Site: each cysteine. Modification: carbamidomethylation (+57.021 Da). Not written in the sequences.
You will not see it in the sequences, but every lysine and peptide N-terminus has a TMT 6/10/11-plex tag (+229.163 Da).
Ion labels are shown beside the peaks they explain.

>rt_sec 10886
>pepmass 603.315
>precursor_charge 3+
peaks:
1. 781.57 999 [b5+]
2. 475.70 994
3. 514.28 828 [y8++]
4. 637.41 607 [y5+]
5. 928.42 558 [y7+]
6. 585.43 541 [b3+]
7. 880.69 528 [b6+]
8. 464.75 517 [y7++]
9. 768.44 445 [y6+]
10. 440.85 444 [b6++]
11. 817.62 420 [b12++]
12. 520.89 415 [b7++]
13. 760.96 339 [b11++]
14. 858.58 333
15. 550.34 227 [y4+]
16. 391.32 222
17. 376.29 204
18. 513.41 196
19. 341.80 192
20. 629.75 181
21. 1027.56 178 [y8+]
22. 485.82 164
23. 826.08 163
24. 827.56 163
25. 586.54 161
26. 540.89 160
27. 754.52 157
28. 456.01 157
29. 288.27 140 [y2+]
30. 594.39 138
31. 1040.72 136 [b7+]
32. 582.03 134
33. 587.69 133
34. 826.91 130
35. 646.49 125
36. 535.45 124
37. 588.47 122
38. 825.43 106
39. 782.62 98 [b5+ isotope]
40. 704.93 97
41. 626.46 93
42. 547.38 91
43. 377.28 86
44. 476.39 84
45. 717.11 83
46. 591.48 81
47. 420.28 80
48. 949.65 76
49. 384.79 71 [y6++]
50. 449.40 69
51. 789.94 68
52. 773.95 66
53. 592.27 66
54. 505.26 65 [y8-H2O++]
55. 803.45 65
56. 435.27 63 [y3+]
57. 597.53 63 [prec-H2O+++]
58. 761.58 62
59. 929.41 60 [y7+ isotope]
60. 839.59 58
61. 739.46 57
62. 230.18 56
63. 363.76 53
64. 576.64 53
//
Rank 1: LLEPVVCMSDM(ox)LR (prob. 99%)
Mods: oxidation on M11
Matched intensity: 57%
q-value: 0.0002
Protein's organism: Homo sapiens
Precursor neutral mass: 1806.923 Da
Stretches of unproven order: L1-E3, P4-V5

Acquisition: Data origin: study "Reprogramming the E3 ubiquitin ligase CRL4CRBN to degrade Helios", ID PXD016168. Derived from Homo sapiens. Sample conditions: run type: fraction series; strain: Jurkat; material: cells; health: T-cell acute lymphoblastic leukemia cell line; time: 4 hours; tmt channels: vehicle (DMSO) x3, ALV1 1 µM, ALV2 1 µM; fraction: 18. Protein cleavage by trypsin. Instrument = Orbitrap Fusion Lumos; fragmentation = CID. MS2 resolution: low (0.5 m/z tolerance).